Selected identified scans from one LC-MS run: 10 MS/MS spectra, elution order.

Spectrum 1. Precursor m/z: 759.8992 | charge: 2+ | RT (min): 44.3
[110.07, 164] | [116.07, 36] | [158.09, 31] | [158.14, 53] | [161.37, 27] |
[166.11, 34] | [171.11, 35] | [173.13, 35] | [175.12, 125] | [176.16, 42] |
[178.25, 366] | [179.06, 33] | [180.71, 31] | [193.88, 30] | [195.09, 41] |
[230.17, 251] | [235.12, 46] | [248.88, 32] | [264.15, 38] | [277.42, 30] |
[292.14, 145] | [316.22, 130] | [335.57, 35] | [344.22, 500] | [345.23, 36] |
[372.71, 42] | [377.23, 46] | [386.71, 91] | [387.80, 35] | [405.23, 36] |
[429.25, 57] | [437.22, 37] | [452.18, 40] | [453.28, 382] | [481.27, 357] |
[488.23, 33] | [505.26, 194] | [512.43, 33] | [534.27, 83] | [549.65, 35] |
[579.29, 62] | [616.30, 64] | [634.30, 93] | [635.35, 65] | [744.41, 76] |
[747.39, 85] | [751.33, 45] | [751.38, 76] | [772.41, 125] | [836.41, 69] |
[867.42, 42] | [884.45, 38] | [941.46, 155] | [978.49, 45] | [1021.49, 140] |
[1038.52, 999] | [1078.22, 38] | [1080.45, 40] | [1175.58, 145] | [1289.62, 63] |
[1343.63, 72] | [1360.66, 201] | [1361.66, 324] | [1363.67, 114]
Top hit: (+229.16)-NHPGHIEC(+57.02)GIR (prob. 0.99)
Error: +7.5 ppm | Explained intensity: 70% | Taxon: Desulfitobacterium hafniense
Peak assignments:
* 175.12 = y1 +R
* 345.23 = y3 +GI
* 505.26 = y4 +C(+57.02)
* 634.30 = y5 +E
* 747.39 = y6 +I
* 884.45 = y7 +H
* 941.46 = y8 +G
* 1038.52 = y9 +P
* 1175.58 = y10 +H
* 344.22 = b1 +(+229.16)-N
* 481.27 = b2 +H
* 635.35 = b4 +PG
* 772.41 = b5 +H
* 386.71 = b5++
* 616.30 = b9++
* 158.09 = y1-NH3
* 488.23 = y4-NH3
* 867.42 = y7-NH3
* 1021.49 = y9-NH3
* 579.29 = y10-H2O++
* 316.22 = a1
* 453.28 = a2
* 744.41 = a5
* 751.38 = p-NH3++
* 171.11 = GI internal
* 195.09 = GH internal
* 235.12 = HP internal
* 292.14 = HPG internal
* 405.23 = PGHI internal
* 437.22 = GHIE internal
* 534.27 = PGHIE internal
* 110.07 = imm(H)
* 230.17 = tag ion

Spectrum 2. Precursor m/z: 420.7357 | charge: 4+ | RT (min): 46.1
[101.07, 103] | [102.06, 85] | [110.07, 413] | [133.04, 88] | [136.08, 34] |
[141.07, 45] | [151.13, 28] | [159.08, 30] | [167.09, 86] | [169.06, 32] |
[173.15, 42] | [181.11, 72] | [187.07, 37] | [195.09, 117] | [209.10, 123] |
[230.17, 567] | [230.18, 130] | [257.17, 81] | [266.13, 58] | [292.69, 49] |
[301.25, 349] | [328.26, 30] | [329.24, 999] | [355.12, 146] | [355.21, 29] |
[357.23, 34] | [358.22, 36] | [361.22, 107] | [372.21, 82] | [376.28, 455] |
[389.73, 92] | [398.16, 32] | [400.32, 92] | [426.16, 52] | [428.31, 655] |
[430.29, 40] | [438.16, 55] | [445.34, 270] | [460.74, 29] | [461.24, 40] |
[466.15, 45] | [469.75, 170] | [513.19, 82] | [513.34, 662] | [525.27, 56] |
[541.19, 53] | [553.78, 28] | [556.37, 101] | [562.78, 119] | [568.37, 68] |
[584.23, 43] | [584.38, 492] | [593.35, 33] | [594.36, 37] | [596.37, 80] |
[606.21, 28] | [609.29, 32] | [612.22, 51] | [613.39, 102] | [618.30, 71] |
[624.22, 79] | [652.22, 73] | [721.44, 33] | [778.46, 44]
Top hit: (+229.16)-VVQGEC(+57.02)GHAHK(+229.16) (prob. 0.99)
Error: +9.4 ppm | Explained intensity: 82% | Taxon: Desulfitobacterium hafniense
Peak assignments:
* 376.28 = y1 +K(+229.16)
* 513.34 = y2 +H
* 257.17 = y2++
* 584.38 = y3 +A
* 292.69 = y3++
* 721.44 = y4 +H
* 361.22 = y4++
* 778.46 = y5 +G
* 389.73 = y5++
* 469.75 = y6++ +C(+57.02)
* 562.78 = y8++ +GE
* 329.24 = b1 +(+229.16)-V
* 428.31 = b2 +V
* 556.37 = b3 +Q
* 613.39 = b4 +G
* 461.24 = y6-NH3++
* 525.27 = y7-H2O++
* 553.78 = y8-H2O++
* 618.30 = y9-NH3++
* 596.37 = b4-NH3
* 301.25 = a1
* 400.32 = a2
* 159.08 = GE-CO internal
* 167.09 = GH-CO internal
* 169.06 = GE-H2O internal
* 181.11 = HA-CO internal
* 187.07 = GE internal
* 195.09 = GH internal
* 209.10 = HA internal
* 266.13 = GHA internal
* 355.12 = C(+57.02)GH internal
* 426.16 = C(+57.02)GHA internal
* 101.07 = imm(Q)
* 102.06 = imm(E)
* 110.07 = imm(H)
* 133.04 = imm(C(cam))
* 230.17 = tag ion

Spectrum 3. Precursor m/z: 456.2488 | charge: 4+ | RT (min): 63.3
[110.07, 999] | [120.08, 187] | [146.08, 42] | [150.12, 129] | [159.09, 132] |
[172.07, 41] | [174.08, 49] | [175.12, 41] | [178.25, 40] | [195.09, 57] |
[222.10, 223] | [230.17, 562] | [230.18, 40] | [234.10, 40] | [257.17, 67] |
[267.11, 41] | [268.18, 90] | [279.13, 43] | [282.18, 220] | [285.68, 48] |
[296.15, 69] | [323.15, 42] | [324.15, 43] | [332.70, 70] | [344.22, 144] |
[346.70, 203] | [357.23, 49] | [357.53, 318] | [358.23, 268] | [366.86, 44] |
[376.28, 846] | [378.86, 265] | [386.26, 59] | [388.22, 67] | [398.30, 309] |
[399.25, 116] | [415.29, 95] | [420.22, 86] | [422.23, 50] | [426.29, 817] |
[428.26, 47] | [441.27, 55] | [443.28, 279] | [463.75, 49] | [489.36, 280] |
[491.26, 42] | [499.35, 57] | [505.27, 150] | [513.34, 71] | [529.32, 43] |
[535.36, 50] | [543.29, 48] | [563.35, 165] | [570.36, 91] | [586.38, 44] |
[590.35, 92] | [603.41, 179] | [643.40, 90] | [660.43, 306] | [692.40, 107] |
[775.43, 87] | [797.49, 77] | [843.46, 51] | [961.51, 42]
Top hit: (+229.16)-QM(+15.99)LTLM(+15.99)SGEGHK(+229.16) (prob. 0.99)
Error: +7.2 ppm | Explained intensity: 36% | Taxon: Desulfitobacterium hafniense
Peak assignments:
* 376.28 = y1 +K(+229.16)
* 513.34 = y2 +H
* 257.17 = y2++
* 570.36 = y3 +G
* 285.68 = y3++
* 843.46 = y6 +SGE
* 422.23 = y6++
* 358.23 = b1 +(+229.16)-Q
* 505.27 = b2 +M(+15.99)
* 543.29 = y8-H2O++
* 441.27 = b2-CH4SO
* 961.51 = b6-H2O
* 590.35 = a3
* 110.07 = imm(H)
* 230.17 = tag ion

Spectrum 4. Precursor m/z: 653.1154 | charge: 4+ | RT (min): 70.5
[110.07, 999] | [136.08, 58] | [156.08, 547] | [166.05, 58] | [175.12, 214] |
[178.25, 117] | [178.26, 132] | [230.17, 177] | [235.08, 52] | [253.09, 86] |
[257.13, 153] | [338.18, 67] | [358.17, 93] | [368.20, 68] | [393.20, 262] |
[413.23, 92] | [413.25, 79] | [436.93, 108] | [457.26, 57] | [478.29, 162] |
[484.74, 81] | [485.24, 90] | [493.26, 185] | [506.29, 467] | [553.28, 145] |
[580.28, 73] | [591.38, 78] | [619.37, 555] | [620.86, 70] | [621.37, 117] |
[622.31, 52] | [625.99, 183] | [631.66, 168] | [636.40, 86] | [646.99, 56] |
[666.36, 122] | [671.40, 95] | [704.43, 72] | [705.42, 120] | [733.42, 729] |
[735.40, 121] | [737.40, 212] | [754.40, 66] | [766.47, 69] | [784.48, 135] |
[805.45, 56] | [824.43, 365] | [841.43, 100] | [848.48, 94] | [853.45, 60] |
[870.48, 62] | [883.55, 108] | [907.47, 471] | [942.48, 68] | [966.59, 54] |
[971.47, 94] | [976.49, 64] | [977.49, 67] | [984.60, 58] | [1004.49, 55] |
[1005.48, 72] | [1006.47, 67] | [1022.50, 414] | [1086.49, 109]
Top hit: (+229.16)-VGIHK(+229.16)EDAVM(+15.99)LTSGAHNLSR (prob. 0.90)
Error: +6.3 ppm | Explained intensity: 24% | Taxon: Desulfitobacterium hafniense
Peak assignments:
* 175.12 = y1 +R
* 754.40 = y7
* 841.43 = y8 +S
* 942.48 = y9 +T
* 619.37 = b7++
* 413.25 = b7+++
* 436.93 = b8+++ +A
* 704.43 = b9++ +V
* 110.07 = imm(H)
* 230.17 = tag ion

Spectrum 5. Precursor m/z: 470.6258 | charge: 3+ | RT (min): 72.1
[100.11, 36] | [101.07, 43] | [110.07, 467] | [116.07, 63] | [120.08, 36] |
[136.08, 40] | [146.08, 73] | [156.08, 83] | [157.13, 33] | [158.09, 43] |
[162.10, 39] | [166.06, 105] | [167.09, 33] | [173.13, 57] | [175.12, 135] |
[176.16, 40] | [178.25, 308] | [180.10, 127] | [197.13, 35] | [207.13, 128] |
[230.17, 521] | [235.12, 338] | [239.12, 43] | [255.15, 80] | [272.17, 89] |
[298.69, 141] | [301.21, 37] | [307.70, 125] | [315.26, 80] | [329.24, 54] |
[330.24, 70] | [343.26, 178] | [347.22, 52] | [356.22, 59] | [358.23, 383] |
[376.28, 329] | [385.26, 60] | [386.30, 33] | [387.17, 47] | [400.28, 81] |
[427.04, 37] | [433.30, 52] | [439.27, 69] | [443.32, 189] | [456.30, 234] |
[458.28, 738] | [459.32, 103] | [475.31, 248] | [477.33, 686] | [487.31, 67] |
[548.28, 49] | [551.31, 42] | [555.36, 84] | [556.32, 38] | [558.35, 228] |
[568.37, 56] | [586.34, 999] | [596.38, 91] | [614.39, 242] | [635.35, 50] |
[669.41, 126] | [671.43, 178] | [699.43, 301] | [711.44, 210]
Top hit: (+229.16)-LDQLPHTK(+229.16) (prob. 0.99)
Error: +7.9 ppm | Explained intensity: 64% | Taxon: Desulfitobacterium hafniense
Peak assignments:
* 376.28 = y1 +K(+229.16)
* 477.33 = y2 +T
* 614.39 = y3 +H
* 307.70 = y3++
* 711.44 = y4 +P
* 356.22 = y4++
* 343.26 = b1 +(+229.16)-L
* 458.28 = b2 +D
* 586.34 = b3 +Q
* 699.43 = b4 +L
* 459.32 = y2-H2O
* 596.38 = y3-H2O
* 298.69 = y3-H2O++
* 347.22 = y4-H2O++
* 315.26 = a1
* 558.35 = a3
* 671.43 = a4
* 207.13 = PH-CO internal
* 235.12 = PH internal
* 239.12 = HT internal
* 101.07 = imm(Q)
* 110.07 = imm(H)
* 230.17 = tag ion

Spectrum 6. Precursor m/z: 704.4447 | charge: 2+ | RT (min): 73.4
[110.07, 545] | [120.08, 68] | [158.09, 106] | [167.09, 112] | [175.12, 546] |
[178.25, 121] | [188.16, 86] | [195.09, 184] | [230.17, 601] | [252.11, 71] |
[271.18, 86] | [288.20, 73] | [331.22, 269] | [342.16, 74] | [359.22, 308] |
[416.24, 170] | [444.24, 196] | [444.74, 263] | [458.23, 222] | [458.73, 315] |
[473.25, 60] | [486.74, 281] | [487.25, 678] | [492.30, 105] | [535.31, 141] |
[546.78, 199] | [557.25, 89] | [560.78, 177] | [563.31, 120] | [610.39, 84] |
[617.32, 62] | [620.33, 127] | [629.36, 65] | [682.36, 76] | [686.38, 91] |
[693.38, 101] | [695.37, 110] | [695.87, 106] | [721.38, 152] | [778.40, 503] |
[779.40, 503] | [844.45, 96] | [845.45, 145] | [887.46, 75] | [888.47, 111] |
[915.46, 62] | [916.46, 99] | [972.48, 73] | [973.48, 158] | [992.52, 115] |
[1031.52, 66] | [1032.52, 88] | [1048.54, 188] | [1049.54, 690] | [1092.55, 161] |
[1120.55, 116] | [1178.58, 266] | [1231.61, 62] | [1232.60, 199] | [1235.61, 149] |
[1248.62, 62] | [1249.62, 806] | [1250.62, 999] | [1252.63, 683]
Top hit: (+229.16)-EVLGAVPHK(+229.16) (prob. 0.85) or something unlisted (prob. 0.15)
Error: +6.9 ppm | Explained intensity: 13% | Taxon: Desulfitobacterium hafniense
Peak assignments:
* 610.39 = y3 +PHK(+229.16)
* 359.22 = b1 +(+229.16)-E
* 331.22 = a1
* 110.07 = imm(H)
* 230.17 = tag ion
Likely interfering peptide: (+229.16)-EGFGTGHGFLR [z=2] - y1 175.12, y2 288.20, b2 416.24, y4 492.30, b3 563.31, b4 620.33, y5 629.36, y6 686.38, b5 721.38, b6 778.40, y8 844.45, b7 915.46, b8 972.48, y10 1048.54

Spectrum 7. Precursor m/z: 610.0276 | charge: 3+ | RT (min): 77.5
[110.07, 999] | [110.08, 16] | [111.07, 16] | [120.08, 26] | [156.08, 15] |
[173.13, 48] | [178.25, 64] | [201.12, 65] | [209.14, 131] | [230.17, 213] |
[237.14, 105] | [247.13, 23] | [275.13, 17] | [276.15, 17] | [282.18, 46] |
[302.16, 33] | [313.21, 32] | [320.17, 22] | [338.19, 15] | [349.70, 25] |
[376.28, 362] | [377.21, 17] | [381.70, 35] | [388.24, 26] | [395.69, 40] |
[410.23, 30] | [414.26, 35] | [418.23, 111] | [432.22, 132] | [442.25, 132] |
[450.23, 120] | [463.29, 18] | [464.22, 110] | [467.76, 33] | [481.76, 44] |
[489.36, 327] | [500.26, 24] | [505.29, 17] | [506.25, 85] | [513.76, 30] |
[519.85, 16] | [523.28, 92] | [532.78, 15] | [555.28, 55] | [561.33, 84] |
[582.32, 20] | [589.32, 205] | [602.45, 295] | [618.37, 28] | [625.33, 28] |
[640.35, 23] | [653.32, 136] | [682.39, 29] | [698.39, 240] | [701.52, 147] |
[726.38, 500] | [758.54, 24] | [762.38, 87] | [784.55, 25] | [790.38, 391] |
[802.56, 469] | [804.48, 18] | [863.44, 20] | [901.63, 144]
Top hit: (+229.16)-M(+15.99)EFHHVTVLLK(+229.16) (prob. 0.99)
Error: +6.9 ppm | Explained intensity: 78% | Taxon: Desulfitobacterium hafniense
Peak assignments:
* 376.28 = y1 +K(+229.16)
* 489.36 = y2 +L
* 602.45 = y3 +L
* 701.52 = y4 +V
* 802.56 = y5 +T
* 901.63 = y6 +V
* 519.85 = y7++ +H
* 377.21 = b1 +(+229.16)-M(+15.99)
* 506.25 = b2 +E
* 653.32 = b3 +F
* 790.38 = b4 +H
* 395.69 = b4++
* 464.22 = b5++ +H
* 513.76 = b6++ +V
* 784.55 = y5-H2O
* 442.25 = b2-CH4SO
* 589.32 = b3-CH4SO
* 726.38 = b4-CH4SO
* 863.44 = b5-CH4SO
* 555.28 = b7-H2O++
* 625.33 = a3
* 762.38 = a4
* 173.13 = VT-CO internal
* 201.12 = VT internal
* 209.14 = HV-CO internal
* 237.14 = HV internal
* 247.13 = HH-CO internal
* 275.13 = HH internal
* 320.17 = HVT-H2O internal
* 338.19 = HVT internal
* 110.07 = imm(H)
* 120.08 = imm(F)
* 230.17 = tag ion

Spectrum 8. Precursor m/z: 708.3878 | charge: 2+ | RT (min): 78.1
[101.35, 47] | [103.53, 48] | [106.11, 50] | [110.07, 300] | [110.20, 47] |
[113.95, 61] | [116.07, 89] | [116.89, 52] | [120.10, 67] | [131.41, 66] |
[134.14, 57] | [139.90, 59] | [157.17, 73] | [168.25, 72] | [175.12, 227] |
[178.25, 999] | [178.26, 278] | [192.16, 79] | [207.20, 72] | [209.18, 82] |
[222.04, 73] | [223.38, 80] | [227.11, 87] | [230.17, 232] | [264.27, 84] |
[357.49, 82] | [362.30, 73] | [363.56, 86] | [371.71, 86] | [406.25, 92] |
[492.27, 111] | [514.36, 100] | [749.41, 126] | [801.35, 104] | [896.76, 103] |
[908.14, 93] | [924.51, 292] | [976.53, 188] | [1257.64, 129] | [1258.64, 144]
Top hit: (+229.16)-FDLSGLNHQR (prob. 0.90)
Error: +6.4 ppm | Explained intensity: 28% | Taxon: Desulfitobacterium hafniense
Peak assignments:
* 175.12 = y1 +R
* 924.51 = y8
* 492.27 = b2 +(+229.16)-FD
* 749.41 = b5 +LSG
* 976.53 = b7 +LN
* 110.07 = imm(H)
* 230.17 = tag ion

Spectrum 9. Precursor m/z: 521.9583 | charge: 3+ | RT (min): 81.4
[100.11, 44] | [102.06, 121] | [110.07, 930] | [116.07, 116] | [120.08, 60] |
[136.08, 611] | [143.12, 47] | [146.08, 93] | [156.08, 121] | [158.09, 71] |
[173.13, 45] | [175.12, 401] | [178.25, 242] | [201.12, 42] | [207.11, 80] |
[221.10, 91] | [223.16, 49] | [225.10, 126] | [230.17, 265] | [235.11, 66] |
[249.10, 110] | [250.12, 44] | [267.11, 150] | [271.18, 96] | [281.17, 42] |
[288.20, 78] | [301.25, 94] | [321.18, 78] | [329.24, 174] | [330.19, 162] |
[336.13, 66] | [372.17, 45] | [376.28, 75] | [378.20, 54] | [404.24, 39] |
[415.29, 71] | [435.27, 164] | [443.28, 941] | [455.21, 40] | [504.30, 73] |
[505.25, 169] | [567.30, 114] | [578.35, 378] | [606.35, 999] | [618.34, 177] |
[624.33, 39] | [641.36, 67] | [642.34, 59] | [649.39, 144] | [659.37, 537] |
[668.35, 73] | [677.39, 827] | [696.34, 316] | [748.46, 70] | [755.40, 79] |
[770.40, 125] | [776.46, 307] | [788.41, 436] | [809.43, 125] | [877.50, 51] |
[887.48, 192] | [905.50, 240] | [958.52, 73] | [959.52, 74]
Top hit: (+229.16)-VNYAVEHSFLR (prob. 0.99)
Error: +7.8 ppm | Explained intensity: 80% | Taxon: Desulfitobacterium hafniense
Peak assignments:
* 175.12 = y1 +R
* 288.20 = y2 +L
* 435.27 = y3 +F
* 659.37 = y5 +HS
* 330.19 = y5++
* 788.41 = y6 +E
* 887.48 = y7 +V
* 958.52 = y8 +A
* 329.24 = b1 +(+229.16)-V
* 443.28 = b2 +N
* 606.35 = b3 +Y
* 677.39 = b4 +A
* 776.46 = b5 +V
* 905.50 = b6 +E
* 158.09 = y1-NH3
* 271.18 = y2-NH3
* 504.30 = y4-H2O
* 641.36 = y5-H2O
* 642.34 = y5-NH3
* 321.18 = y5-H2O++
* 770.40 = y6-H2O
* 301.25 = a1
* 415.29 = a2
* 578.35 = a3
* 649.39 = a4
* 748.46 = a5
* 877.50 = a6
* 207.11 = YA-CO internal
* 225.10 = HS internal
* 235.11 = YA internal
* 249.10 = EH-H2O internal
* 267.11 = EH internal
* 372.17 = HSF internal
* 102.06 = imm(E)
* 110.07 = imm(H)
* 120.08 = imm(F)
* 136.08 = imm(Y)
* 230.17 = tag ion
* 959.52 = y8 M+1

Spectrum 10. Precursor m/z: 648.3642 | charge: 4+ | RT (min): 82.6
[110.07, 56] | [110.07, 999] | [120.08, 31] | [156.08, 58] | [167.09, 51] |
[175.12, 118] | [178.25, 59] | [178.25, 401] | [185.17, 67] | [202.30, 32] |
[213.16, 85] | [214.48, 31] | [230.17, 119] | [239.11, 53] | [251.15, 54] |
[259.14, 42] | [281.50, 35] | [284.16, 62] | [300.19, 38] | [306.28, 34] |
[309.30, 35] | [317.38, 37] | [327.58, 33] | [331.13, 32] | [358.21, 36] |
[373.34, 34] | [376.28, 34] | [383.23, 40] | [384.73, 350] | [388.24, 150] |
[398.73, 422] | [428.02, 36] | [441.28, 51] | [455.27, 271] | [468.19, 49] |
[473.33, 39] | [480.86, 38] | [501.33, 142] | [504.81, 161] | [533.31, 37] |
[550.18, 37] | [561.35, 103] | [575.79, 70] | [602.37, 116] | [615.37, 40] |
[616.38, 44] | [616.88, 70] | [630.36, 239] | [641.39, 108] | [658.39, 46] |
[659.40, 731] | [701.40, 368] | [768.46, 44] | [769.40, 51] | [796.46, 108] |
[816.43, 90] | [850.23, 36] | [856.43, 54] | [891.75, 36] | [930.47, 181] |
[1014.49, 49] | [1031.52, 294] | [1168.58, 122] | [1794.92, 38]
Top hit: (+229.16)-SALTGHLVLSTIHTNDAPSAVTR (prob. 0.99)
Error: +7.7 ppm | Explained intensity: 74% | Taxon: Desulfitobacterium hafniense
Peak assignments:
* 175.12 = y1 +R
* 533.31 = y5
* 630.36 = y6 +P
* 701.40 = y7 +A
* 816.43 = y8 +D
* 930.47 = y9 +N
* 1031.52 = y10 +T
* 1168.58 = y11 +H
* 388.24 = b2 +(+229.16)-SA
* 501.33 = b3 +L
* 602.37 = b4 +T
* 659.40 = b5 +G
* 796.46 = b6 +H
* 398.73 = b6++
* 455.27 = b7++ +L
* 504.81 = b8++ +V
* 561.35 = b9++ +L
* 259.14 = y2-NH3
* 358.21 = y3-NH3
* 1014.49 = y10-NH3
* 575.79 = y11-H2O++
* 641.39 = b5-H2O
* 473.33 = a3
* 768.46 = a6
* 185.17 = LV-CO internal
* 213.16 = LV internal
* 239.11 = HT internal
* 251.15 = HL internal
* 300.19 = VLS internal
* 331.13 = TND internal
* 468.19 = HTND internal
* 110.07 = imm(H)
* 230.17 = tag ion

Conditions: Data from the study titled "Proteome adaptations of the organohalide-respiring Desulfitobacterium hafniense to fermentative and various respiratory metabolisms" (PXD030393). This sample is of Desulfitobacterium hafniense DCB-2 origin. Experimental condition: strain: DCB-2; material: cells; extract: OFF-Gel peptide fraction; fraction: 10. Digestion protease: trypsin. MS2 spectra: HCD, acquired on Orbitrap Fusion Lumos.